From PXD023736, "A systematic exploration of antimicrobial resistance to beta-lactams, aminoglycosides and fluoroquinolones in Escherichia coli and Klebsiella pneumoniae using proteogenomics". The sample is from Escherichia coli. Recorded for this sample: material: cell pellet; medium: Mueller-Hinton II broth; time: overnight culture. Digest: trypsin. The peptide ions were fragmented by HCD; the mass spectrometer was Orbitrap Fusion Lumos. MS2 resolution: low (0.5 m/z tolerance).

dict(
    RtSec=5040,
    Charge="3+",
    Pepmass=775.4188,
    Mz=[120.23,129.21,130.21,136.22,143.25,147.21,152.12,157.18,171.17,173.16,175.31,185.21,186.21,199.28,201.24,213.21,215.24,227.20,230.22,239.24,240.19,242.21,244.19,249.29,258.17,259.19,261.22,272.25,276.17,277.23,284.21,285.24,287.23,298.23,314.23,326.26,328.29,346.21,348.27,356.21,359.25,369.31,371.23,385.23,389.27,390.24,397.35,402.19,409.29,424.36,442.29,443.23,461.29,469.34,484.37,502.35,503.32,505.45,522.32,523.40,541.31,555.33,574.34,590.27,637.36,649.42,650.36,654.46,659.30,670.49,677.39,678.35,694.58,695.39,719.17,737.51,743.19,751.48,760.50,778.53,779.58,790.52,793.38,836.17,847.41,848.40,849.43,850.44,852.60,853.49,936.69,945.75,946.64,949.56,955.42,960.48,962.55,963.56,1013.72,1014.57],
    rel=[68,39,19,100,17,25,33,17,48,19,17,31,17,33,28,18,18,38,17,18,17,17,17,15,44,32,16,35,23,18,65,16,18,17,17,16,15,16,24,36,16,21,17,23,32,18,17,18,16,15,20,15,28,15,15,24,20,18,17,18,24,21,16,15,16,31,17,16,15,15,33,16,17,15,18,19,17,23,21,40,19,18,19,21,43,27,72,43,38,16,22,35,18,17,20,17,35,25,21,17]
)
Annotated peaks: 120.23: imm F, 129.21: y1-18, 136.22: imm Y, 147.21: y1, 171.17: b2, 276.17: y2, 284.21: b3, 371.23: y3-18, 389.27: y3, 397.35: b4, 484.37: y4-18, 502.35: y4, 555.33: b6, 649.42: y5, 650.36: y5 iso1, 654.46: b7, 737.51: b8-18, 778.53: y6, 779.58: y6 iso1, 836.17: y15^2+, 849.43: y7, 850.44: y7 iso1, 962.55: y8, 963.56: y8 iso1
Match: VALITGVTGQDGSYLAEFLLEK
Est. probability: 99%
Modified residues: none | Chemical formula: C106H170N24O34 | Theoretical neutral mass: 2323.2311 Da | Error: +1.5 ppm | Share of listed intensity explained: 34% | Bond coverage: 13 of 21 | Organism: Escherichia coli | Observed mass: 2323.235 Da | Residues whose order the peaks leave open: V1-A2, T5-G6, T8-Y14